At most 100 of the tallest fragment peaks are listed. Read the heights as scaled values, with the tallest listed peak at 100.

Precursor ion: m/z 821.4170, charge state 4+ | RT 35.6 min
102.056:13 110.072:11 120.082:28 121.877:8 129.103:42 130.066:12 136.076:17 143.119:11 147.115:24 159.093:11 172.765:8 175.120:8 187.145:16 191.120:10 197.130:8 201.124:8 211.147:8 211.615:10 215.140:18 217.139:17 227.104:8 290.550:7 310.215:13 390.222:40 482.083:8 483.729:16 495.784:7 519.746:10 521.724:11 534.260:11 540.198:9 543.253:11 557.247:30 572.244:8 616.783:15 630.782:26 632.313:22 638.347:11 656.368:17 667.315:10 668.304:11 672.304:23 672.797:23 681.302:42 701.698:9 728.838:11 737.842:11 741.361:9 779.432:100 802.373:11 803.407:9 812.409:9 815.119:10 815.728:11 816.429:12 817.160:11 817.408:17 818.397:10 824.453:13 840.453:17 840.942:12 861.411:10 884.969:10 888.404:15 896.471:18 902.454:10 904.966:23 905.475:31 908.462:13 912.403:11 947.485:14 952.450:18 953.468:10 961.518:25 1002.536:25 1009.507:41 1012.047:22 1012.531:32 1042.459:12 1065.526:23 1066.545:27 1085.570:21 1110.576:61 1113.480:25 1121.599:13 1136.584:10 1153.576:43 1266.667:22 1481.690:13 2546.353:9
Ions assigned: immonium E (102.056), immonium H (110.072), immonium F (120.082), y1-H2O+ (129.103), immonium Y (136.076), y1+ (147.115), immonium W (159.093), internal TI-CO (187.145), internal TI-H2O (197.130), internal IS (201.124), internal TI (215.140), internal EP (227.104), y7++ (390.222), b9++ (521.724), internal PSSYV (534.260), b5+ (540.198), b10++ (557.247), b11++ (630.782), b6+ (668.304), b12-H2O++ (672.304), b12-NH3++ (672.797), b12++ (681.302), b13-H2O++ (728.838), b13++ (737.842), y7+ (779.432), b14++ (802.373), y15-NH3++ (803.407), prec-NH3++++ (817.160), prec-NH3++++ isotope (817.408), y16++ (840.453), b16++ (888.404), y17-NH3++ (896.471), y17++ (904.966), y17++ isotope (905.475), y8+ (908.462), b17++ (952.450), y18++ (961.518), y9+ (1009.507), y19++ (1012.047), b9+ (1042.459), b19++ (1065.526), y10+ (1066.545), y20++ (1085.570), b10+ (1113.480), y11+ (1153.576), y12+ (1266.667)
Peptide matches:
1) SGEEHKGWMAFTIEGDKLISGTEPSSYVVK | good
Mods: none
Chemical formula: C146H224N36O48S
Calculated mass: 3281.5914 Da
Precursor error: +14.4 ppm
Share of listed intensity explained: 63%
Bond coverage: 17 of 29
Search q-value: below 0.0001
Neutral mass: 3281.639 Da

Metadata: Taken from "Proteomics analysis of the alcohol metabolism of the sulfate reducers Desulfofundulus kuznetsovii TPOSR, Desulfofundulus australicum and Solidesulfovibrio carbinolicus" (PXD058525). Peptides were produced with trypsin as the protease. The instrument in this experiment was Orbitrap Exploris 480; ions were fragmented by HCD.